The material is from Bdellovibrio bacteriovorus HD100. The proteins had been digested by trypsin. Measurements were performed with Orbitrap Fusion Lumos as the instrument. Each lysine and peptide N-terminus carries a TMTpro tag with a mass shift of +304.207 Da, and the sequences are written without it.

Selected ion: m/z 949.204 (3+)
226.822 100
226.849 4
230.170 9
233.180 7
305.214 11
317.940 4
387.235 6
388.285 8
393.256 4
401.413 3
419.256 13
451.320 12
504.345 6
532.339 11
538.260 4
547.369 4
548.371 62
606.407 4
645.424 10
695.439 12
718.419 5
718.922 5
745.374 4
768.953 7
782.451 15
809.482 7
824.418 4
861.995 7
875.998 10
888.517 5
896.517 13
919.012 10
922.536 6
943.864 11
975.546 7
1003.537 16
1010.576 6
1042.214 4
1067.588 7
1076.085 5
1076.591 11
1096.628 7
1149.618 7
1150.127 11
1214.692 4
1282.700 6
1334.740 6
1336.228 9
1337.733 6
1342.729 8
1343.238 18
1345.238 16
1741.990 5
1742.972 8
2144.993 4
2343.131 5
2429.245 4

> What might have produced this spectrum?
NLLNEDKQWSLSNFPK
Match confidence: secure, 99%

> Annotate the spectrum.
{"cleaved tag": 305.214, "b1+": 419.256, "y1+": 451.320, "a2+": 504.345, "b2+": 532.339, "y2+": 548.371, "b3+": 645.424, "y3+": 695.439, "b7++": 718.419, "b7++ isotope": 718.922, "b8++": 782.451, "y4+": 809.482, "b5+": 888.517, "y5+": 896.517, "b10++": 919.012, "b11++": 975.546, "b6+": 1003.537, "b13++": 1076.085, "b13++ isotope": 1076.591, "y7+": 1096.628, "b14++": 1149.618, "b14++ isotope": 1150.127, "y8+": 1282.700}

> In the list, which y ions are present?
y1, y2, y3, y4, y5, y7 and y8.

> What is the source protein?
Outer membrane protein beta-barrel domain-containing protein (Bd0100, Q6MRI0), residues 68 to 83.